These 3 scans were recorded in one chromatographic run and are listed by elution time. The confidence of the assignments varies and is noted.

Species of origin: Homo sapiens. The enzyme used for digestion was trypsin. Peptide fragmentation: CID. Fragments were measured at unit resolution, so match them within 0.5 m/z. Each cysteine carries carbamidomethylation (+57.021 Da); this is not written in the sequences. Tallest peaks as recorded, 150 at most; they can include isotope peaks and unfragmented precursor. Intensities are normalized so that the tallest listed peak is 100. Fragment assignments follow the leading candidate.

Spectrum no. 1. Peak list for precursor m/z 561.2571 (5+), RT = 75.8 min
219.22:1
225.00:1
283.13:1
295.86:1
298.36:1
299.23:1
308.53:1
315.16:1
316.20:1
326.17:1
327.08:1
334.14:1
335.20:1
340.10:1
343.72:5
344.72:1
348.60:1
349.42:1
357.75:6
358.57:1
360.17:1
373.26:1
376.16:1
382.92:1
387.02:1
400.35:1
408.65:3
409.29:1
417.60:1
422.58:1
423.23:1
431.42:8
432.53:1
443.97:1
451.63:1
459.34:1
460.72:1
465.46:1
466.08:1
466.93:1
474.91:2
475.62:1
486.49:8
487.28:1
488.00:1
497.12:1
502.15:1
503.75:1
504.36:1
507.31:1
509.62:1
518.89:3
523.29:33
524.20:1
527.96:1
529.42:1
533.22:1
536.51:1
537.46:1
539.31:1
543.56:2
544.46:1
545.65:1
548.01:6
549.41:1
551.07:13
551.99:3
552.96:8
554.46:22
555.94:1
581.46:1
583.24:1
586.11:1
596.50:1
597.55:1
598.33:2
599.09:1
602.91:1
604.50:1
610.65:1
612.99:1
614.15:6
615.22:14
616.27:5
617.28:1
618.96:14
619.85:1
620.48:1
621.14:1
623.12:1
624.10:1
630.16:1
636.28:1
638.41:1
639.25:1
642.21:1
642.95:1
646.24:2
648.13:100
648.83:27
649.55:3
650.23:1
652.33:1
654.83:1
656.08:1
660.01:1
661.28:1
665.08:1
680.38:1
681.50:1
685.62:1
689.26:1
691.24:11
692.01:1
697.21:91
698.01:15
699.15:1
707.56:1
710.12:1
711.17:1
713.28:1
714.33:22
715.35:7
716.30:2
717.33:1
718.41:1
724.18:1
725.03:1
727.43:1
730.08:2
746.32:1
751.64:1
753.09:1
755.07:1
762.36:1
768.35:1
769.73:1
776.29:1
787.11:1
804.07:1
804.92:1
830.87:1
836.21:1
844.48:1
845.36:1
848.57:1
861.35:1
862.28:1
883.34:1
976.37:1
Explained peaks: 618.96 y15^3, 730.08 y18^3 +VFS, 615.22 b5, 714.33 b6 +V, 357.75 b6^2, 474.91 b8^2 +FS, 691.24 y17-H2O^3, 648.13 b11^2 or y16^3, 697.21 y17^3 or b6-NH3, 616.27 b5+i, 715.35 b6+i
Best candidate: WQQGN[+0.9840]VFSCSVMHEALHNHYTQK [very low, 35%]; alternatively WQQ[+0.9840]GNVFSCSVMHEALHNHYTQK [very low, 15%]; alternatively WQ[+0.9840]QGNVFSCSVMHEALHNHYTQK [very low, 5%]

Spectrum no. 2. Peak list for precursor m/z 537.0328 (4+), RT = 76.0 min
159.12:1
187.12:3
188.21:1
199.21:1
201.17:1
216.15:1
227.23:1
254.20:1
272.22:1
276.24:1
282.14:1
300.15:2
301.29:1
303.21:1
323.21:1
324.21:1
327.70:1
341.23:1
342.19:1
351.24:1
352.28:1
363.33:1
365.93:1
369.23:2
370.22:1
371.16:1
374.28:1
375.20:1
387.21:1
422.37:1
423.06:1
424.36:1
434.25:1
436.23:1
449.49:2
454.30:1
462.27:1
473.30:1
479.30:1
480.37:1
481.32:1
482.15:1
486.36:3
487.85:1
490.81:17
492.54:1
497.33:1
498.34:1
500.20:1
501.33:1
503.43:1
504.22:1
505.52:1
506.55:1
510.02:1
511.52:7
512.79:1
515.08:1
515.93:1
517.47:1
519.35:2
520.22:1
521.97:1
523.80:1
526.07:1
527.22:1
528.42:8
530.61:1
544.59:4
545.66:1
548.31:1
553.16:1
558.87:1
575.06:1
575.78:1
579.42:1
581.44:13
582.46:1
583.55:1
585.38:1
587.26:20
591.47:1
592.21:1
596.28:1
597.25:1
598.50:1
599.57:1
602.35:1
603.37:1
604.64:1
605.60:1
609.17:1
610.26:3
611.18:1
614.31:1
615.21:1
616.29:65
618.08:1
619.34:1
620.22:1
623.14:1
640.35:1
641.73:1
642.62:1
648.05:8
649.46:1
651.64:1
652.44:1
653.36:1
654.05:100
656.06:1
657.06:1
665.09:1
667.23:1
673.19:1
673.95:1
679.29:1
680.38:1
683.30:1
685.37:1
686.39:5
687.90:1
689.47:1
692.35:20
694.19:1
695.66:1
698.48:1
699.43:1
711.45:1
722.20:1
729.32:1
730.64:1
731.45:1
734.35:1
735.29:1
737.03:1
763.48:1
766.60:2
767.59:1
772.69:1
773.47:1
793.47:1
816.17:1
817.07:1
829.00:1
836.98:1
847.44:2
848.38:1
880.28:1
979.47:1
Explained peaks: 490.81 y9^2, 511.52 y14^3, 544.59 y15^3 +V, 587.26 y16^3 +Q, 616.29 y17^3 +S, 654.05 y18^3 +L, 692.35 y19^3 +N[+0.9840], 187.12 b2 +AN[+0.9840], 369.23 b4-H2O, 581.44 y16-NH3^3 or y16-H2O^3, 370.22 b4-H2O+i
Best candidate: AN[+0.9840]LSQVADHLDHIKEVAGAR [fairly high, 95%]

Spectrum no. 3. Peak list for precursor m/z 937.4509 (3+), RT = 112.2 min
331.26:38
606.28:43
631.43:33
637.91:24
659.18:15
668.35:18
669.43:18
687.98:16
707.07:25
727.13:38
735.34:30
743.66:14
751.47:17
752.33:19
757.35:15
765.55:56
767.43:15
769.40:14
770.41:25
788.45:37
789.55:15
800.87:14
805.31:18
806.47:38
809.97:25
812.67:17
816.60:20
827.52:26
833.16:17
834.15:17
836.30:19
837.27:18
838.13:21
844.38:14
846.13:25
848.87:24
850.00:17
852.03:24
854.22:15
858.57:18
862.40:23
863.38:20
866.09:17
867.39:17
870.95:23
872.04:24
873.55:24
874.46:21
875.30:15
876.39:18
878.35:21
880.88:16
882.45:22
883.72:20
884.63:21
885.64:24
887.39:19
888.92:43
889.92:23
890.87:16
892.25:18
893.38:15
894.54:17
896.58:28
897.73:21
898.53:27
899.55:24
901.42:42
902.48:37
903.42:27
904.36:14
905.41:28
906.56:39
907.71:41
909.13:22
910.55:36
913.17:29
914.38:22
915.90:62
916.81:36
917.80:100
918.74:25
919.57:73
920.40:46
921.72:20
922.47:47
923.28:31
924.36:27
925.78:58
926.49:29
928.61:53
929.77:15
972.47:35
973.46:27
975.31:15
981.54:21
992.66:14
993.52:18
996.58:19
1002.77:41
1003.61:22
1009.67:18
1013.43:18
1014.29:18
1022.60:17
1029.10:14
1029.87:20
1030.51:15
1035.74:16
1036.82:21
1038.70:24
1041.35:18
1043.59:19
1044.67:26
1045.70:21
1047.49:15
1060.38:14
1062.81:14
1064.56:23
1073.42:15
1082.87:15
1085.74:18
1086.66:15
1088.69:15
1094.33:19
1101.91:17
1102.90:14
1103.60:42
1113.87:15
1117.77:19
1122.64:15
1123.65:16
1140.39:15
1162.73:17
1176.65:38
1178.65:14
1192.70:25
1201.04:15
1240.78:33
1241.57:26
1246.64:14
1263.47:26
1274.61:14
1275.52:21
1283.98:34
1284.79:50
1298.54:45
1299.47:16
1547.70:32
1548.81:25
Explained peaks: 331.26 y3 +SPK, 606.28 y5 +FQ, 735.34 y6 +E, 806.47 y7 +A, 1192.70 y10 +EQE, 1263.47 y11 +A, 668.35 b6, 1044.67 b9 +TFQ, 1274.61 b11 +TE, 1547.70 b14 +SSV, 809.97 b15^2 +A, 1038.70 b19^2, 1176.65 b21^2 +EF, 1240.78 b22^2 +Q, 1283.98 b23^2 +S, 751.47 b7-H2O, 898.53 b8-H2O, 765.55 b14-H2O^2, 1045.70 b9+i, 1548.81 b14+i
Best candidate: LPTQN[+0.9840]ITFQTESSVAEQEAEFQSPK [low, 55%]; alternatively LPTQ[+0.9840]NITFQTESSVAEQEAEFQSPK [very low, 25%]; alternatively LPTQNITFQ[+0.9840]TESSVAEQEAEFQSPK [very low, 5%]